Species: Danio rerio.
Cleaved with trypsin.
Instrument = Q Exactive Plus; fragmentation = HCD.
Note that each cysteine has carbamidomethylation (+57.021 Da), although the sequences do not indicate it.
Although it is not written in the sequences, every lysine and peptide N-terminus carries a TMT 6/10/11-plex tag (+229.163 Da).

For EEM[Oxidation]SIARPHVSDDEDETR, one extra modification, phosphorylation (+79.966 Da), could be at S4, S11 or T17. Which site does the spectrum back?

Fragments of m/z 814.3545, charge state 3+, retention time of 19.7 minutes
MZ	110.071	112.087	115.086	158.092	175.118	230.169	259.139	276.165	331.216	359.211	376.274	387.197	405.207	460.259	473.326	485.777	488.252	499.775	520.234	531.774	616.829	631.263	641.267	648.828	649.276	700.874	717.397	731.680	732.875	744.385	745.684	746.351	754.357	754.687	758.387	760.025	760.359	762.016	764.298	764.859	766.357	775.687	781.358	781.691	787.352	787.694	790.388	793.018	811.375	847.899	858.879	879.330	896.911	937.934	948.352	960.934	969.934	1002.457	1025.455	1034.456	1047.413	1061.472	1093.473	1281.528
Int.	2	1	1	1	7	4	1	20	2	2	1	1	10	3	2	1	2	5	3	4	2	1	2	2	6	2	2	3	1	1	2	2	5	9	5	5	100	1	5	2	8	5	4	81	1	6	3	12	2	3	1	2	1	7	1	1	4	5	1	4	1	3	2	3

Assigned site S11: EEM[Oxidation]SIARPHVS[Phospho]DDEDETR. y2 at 276.165, y3 at 405.207 and y5 at 649.276: consistent with S11, not with T17. Ion(s) b7(2+) at 531.774 and b9(2+) at 648.828: match for S11, no match for S4.

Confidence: 0.99
Fragment assignments:
immonium H: 110.071
immonium R-NH3: 112.087
y1-NH3: 158.092
y1: 175.118
cleaved tag: 230.169
y2-NH3: 259.139
y2: 276.165
a1: 331.216
b1: 359.211
y3-H2O: 387.197
y3: 405.207
a2: 460.259
b2: 488.252
y4: 520.234
b7(2+): 531.774
y5-H2O: 631.263
y11-H3PO4(2+): 641.267
b9(2+): 648.828
y5: 649.276
b11-H3PO4(2+): 732.875
y6: 764.298
prec-H3PO4(3+): 781.691
b12-H3PO4(2+): 790.388
prec-CH4SO(3+): 793.018
y14-H3PO4(2+): 811.375
b13-H3PO4(2+): 847.899
y7: 879.330
y8-H3PO4: 948.352
b15-H3PO4(2+): 969.934
b16-H3PO4(2+): 1034.456
y9-H3PO4: 1047.413
y11-H3PO4: 1281.528